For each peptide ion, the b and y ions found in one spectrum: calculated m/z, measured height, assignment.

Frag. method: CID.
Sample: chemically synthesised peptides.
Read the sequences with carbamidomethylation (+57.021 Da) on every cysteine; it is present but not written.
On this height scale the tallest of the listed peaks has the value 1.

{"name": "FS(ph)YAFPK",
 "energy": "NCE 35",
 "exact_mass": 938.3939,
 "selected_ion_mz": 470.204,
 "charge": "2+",
 "masses": [147.113,244.166,313.171,315.074,391.234,462.271,478.137,549.174,625.334,696.243,792.333,793.296],
 "heights": [0.06,1.00,0.01,0.42,0.53,0.37,0.04,0.22,0.90,0.18,0.31,0.17],
 "label": ["y1","y2","y5^2+","b2","y3","y4","b3","b4","y5","b5","y6","b6"]}

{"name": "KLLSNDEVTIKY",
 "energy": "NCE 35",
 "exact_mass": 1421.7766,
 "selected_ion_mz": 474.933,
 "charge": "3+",
 "masses": [182.081,242.186,262.658,310.176,312.192,336.190,355.270,376.713,400.711,423.260,434.227,442.302,450.245,491.248,500.769,524.308,534.764,556.345,557.311,591.306,621.359,623.376,647.848,671.372,752.419,800.415,899.483,1000.531,1113.615],
 "heights": [0.27,0.04,0.17,0.11,0.16,0.03,0.11,0.02,0.42,0.21,0.02,0.06,0.32,0.03,0.15,1.00,0.04,0.03,0.09,0.02,0.75,0.38,0.01,0.08,0.02,0.38,0.09,0.02,0.23],
 "label": ["y1","b2","y4^2+","y2","y5^2+","b6^2+","b3","y6^2+","b7^2+","y3","y7^2+","b4","b8^2+","y8^2+","b9^2+","y4","y9^2+","b5","b10^2+","y10^2+","b11^2+","y5","y11^2+","b6","y6","b7","b8","b9","b10"]}

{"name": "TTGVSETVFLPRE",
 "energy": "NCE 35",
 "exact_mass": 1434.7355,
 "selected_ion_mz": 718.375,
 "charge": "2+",
 "masses": [260.124,304.162,359.193,380.721,401.214,431.245,446.225,495.766,514.298,539.282,575.267,588.817,617.327,644.848,661.367,667.851,676.315,760.435,775.383,861.483,922.452,990.525,1035.536,1077.557,1132.589,1176.626,1233.647],
 "heights": [0.03,0.02,0.07,0.01,1.00,0.01,0.04,0.02,0.64,0.05,0.07,0.06,0.10,0.24,0.79,0.07,0.06,0.21,0.22,0.26,0.19,0.12,0.39,0.36,0.02,0.04,0.08],
 "label": ["b3","y2","b4","y6^2+","y3","y7^2+","b5","y8^2+","y4","y9^2+","b6","y10^2+","y11^2+","b12^2+","y5","y12^2+","b7","y6","b8","y7","b9","y8","b10","y9","b11","y10","y11"]}

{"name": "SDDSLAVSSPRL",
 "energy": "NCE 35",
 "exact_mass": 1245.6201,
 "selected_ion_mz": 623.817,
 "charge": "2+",
 "masses": [203.066,318.093,329.698,385.256,405.125,421.758,465.274,472.288,518.209,522.788,558.270,559.320,580.301,589.246,658.388,688.315,729.425,775.347,842.509,862.379,929.541,1044.568],
 "heights": [0.01,0.04,0.01,0.32,0.04,0.02,0.02,0.66,0.17,0.04,0.16,1.00,0.03,0.32,0.54,0.51,0.57,0.31,0.07,0.24,0.04,0.03],
 "label": ["b2","b3","y6^2+","y3","b4","y8^2+","y9^2+","y4","b5","y10^2+","b11^2+","y5","y11^2+","b6","y6","b7","y7","b8","y8","b9","y9","y10"]}

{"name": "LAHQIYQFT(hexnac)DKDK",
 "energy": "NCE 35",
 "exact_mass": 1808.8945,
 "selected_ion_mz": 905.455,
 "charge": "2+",
 "masses": [262.140,322.187,363.700,390.235,450.246,478.732,505.262,563.330,653.327,710.841,726.393,744.864,774.888,809.389,813.394,832.402,848.912,854.452,956.457,1001.520,1084.516,1247.579,1305.647,1360.663,1420.674,1488.722,1548.769,1663.796],
 "heights": [0.11,0.26,0.01,0.82,0.53,0.02,0.21,0.89,0.03,0.05,0.50,0.16,0.06,0.29,1.00,0.16,0.13,0.38,0.19,0.48,0.32,0.98,0.06,0.41,0.52,0.24,0.06,0.10],
 "label": ["y2","b3","b6^2+","y3","b4","y6^2+","y4","b5","b9^2+","b10^2+","b6","y10^2+","b11^2+","y5","y11^2+","b12^2+","y12^2+","b7","y6","b8","y7","y8","b9","y9","b10","y10","b11","b12"]}

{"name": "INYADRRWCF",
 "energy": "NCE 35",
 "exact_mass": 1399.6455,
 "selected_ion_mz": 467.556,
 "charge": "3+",
 "masses": [228.134,391.198,412.703,445.236,505.735,587.267,618.291,644.288],
 "heights": [0.08,0.01,0.09,0.02,0.08,1.00,0.02,0.75],
 "label": ["b2","b3","y5^2+","b7^2+","y7^2+","y8^2+","b9^2+","y9^2+"]}